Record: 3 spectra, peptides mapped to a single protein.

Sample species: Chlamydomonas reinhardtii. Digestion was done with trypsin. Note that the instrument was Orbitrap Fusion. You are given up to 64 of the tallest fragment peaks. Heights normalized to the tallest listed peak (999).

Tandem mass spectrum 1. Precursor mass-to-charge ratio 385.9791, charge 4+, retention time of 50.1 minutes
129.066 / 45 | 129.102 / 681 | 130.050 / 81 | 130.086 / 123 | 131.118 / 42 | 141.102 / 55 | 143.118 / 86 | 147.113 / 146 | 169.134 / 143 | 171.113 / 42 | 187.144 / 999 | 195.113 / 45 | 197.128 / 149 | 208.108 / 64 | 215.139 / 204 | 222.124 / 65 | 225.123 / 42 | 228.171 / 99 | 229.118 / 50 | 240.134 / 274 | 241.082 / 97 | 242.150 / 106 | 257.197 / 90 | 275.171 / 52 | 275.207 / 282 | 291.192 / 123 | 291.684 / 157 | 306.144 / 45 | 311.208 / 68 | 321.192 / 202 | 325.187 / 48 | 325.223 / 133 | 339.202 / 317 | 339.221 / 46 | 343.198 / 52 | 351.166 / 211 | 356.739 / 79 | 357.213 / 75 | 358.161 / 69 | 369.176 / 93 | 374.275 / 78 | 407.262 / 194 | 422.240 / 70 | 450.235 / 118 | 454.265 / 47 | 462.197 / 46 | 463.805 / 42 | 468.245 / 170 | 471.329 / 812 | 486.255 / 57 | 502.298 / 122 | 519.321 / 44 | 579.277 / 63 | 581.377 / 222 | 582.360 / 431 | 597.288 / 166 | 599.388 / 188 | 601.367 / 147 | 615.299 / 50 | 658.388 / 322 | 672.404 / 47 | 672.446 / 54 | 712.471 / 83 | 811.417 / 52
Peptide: EKVEELTIQPVKK
Estimated confidence: 0.99
Other contenders: none
Interpreted peaks:
129.066 / 45 none | 129.102 / 681 y1-H2O | 130.050 / 81 none | 130.086 / 123 y1-NH3 | 131.118 / 42 none | 141.102 / 55 none | 143.118 / 86 none | 147.113 / 146 y1 | 169.134 / 143 int PV-CO | 171.113 / 42 none | 187.144 / 999 int LT-CO | 195.113 / 45 none | 197.128 / 149 int PV | 208.108 / 64 none | 215.139 / 204 int LT | 222.124 / 65 none | 225.123 / 42 none | 228.171 / 99 int KV | 229.118 / 50 int VE | 240.134 / 274 b2-H2O | 241.082 / 97 none | 242.150 / 106 int IQ | 257.197 / 90 y2-H2O | 275.171 / 52 none | 275.207 / 282 y2 | 291.192 / 123 none | 291.684 / 157 y5-NH3(2+) | 306.144 / 45 none | 311.208 / 68 none | 321.192 / 202 none | 325.187 / 48 int QPV | 325.223 / 133 int PVK | 339.202 / 317 b3-H2O | 339.221 / 46 none | 343.198 / 52 int TIQ | 351.166 / 211 none | 356.739 / 79 y6(2+) | 357.213 / 75 b3 | 358.161 / 69 int VEE | 369.176 / 93 none | 374.275 / 78 y3 | 407.262 / 194 y7(2+) | 422.240 / 70 none | 450.235 / 118 none | 454.265 / 47 none | 462.197 / 46 none | 463.805 / 42 y8(2+) | 468.245 / 170 b4-H2O | 471.329 / 812 y4 | 486.255 / 57 b4 | 502.298 / 122 none | 519.321 / 44 y9-H2O(2+) | 579.277 / 63 none | 581.377 / 222 none | 582.360 / 431 y5-NH3 | 597.288 / 166 b5-H2O | 599.388 / 188 y5 | 601.367 / 147 none | 615.299 / 50 b5 | 658.388 / 322 none | 672.404 / 47 none | 672.446 / 54 none | 712.471 / 83 y6 | 811.417 / 52 b7-H2O

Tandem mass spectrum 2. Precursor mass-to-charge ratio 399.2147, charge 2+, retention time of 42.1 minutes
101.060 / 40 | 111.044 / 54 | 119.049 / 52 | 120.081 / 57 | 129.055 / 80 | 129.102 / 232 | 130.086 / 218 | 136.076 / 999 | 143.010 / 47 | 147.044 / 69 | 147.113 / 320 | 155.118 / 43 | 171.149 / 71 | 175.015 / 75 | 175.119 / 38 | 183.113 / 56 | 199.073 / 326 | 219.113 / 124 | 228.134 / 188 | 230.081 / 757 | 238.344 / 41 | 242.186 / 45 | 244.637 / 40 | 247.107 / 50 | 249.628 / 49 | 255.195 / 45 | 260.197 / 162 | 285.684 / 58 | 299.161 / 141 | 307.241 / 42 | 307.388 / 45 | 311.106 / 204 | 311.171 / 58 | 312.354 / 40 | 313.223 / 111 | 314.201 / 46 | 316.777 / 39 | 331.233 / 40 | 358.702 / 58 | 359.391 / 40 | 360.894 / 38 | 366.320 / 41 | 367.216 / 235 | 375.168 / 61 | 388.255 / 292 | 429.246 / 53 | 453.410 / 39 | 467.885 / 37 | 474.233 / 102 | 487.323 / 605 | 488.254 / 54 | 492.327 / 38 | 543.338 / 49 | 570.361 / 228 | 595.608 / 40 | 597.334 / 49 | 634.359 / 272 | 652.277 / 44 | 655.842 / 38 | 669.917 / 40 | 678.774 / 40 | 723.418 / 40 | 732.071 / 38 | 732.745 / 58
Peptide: YM[Oxidation]VGALK
Estimated confidence: 0.99
Other contenders: none
Interpreted peaks:
101.060 / 40 none | 111.044 / 54 none | 119.049 / 52 none | 120.081 / 57 none | 129.055 / 80 none | 129.102 / 232 y1-H2O | 130.086 / 218 y1-NH3 | 136.076 / 999 imm(Y) | 143.010 / 47 none | 147.044 / 69 none | 147.113 / 320 y1 | 155.118 / 43 none | 171.149 / 71 none | 175.015 / 75 none | 175.119 / 38 none | 183.113 / 56 none | 199.073 / 326 none | 219.113 / 124 none | 228.134 / 188 int VGA | 230.081 / 757 none | 238.344 / 41 none | 242.186 / 45 y2-H2O | 244.637 / 40 none | 247.107 / 50 b2-CH4SO | 249.628 / 49 none | 255.195 / 45 none | 260.197 / 162 y2 | 285.684 / 58 none | 299.161 / 141 none | 307.241 / 42 none | 307.388 / 45 none | 311.106 / 204 b2 | 311.171 / 58 none | 312.354 / 40 none | 313.223 / 111 y3-H2O | 314.201 / 46 none | 316.777 / 39 none | 331.233 / 40 y3 | 358.702 / 58 none | 359.391 / 40 none | 360.894 / 38 none | 366.320 / 41 none | 367.216 / 235 precursor-CH4SO(2+) | 375.168 / 61 int M[Oxidation]VGA | 388.255 / 292 y4 | 429.246 / 53 none | 453.410 / 39 none | 467.885 / 37 none | 474.233 / 102 b5-CH4SO | 487.323 / 605 y5 | 488.254 / 54 none | 492.327 / 38 none | 543.338 / 49 none | 570.361 / 228 y6-CH4SO | 595.608 / 40 none | 597.334 / 49 none | 634.359 / 272 y6 | 652.277 / 44 none | 655.842 / 38 none | 669.917 / 40 none | 678.774 / 40 none | 723.418 / 40 none | 732.071 / 38 none | 732.745 / 58 none

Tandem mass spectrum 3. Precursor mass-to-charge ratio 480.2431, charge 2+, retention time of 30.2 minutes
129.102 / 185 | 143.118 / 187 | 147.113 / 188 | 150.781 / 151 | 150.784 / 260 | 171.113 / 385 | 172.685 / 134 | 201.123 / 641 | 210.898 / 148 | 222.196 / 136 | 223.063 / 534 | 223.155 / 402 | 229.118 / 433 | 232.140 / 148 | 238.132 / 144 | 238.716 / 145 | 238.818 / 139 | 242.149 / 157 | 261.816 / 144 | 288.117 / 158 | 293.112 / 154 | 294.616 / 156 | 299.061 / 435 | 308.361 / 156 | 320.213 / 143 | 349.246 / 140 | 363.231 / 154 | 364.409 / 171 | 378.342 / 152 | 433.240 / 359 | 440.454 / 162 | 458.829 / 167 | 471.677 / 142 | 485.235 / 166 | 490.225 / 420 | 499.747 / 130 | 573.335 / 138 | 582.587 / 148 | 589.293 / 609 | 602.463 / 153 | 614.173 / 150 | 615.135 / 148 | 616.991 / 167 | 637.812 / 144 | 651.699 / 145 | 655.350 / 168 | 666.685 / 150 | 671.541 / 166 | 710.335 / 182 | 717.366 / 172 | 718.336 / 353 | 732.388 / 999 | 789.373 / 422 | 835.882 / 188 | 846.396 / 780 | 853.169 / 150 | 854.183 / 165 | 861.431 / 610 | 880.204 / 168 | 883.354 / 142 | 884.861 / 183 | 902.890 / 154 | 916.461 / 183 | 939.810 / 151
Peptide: LGAEVEEGR
Estimated confidence: 0.99
Other contenders: none
Interpreted peaks:
129.102 / 185 none | 143.118 / 187 a2 | 147.113 / 188 none | 150.781 / 151 none | 150.784 / 260 none | 171.113 / 385 b2 | 172.685 / 134 none | 201.123 / 641 none | 210.898 / 148 none | 222.196 / 136 none | 223.063 / 534 none | 223.155 / 402 none | 229.118 / 433 none | 232.140 / 148 y2 | 238.132 / 144 none | 238.716 / 145 none | 238.818 / 139 none | 242.149 / 157 b3 | 261.816 / 144 none | 288.117 / 158 none | 293.112 / 154 none | 294.616 / 156 none | 299.061 / 435 none | 308.361 / 156 none | 320.213 / 143 none | 349.246 / 140 none | 363.231 / 154 none | 364.409 / 171 none | 378.342 / 152 none | 433.240 / 359 none | 440.454 / 162 none | 458.829 / 167 none | 471.677 / 142 none | 485.235 / 166 none | 490.225 / 420 y4 | 499.747 / 130 none | 573.335 / 138 none | 582.587 / 148 none | 589.293 / 609 y5 | 602.463 / 153 none | 614.173 / 150 none | 615.135 / 148 none | 616.991 / 167 none | 637.812 / 144 none | 651.699 / 145 none | 655.350 / 168 none | 666.685 / 150 none | 671.541 / 166 none | 710.335 / 182 b7-H2O | 717.366 / 172 none | 718.336 / 353 y6 | 732.388 / 999 none | 789.373 / 422 y7 | 835.882 / 188 none | 846.396 / 780 y8 | 853.169 / 150 none | 854.183 / 165 none | 861.431 / 610 none | 880.204 / 168 none | 883.354 / 142 none | 884.861 / 183 none | 902.890 / 154 none | 916.461 / 183 none | 939.810 / 151 none

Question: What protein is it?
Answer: 3-phosphoshikimate 1-carboxyvinyltransferase (CHLRE_03g181300v5, A8JH48).

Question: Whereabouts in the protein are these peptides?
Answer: EKVEELTIQPVKK (67-79), YMVGALK (120-126), LGAEVEEGR (436-444).

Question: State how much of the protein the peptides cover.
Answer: They cover 6% of the protein, 29 of its 512 residues.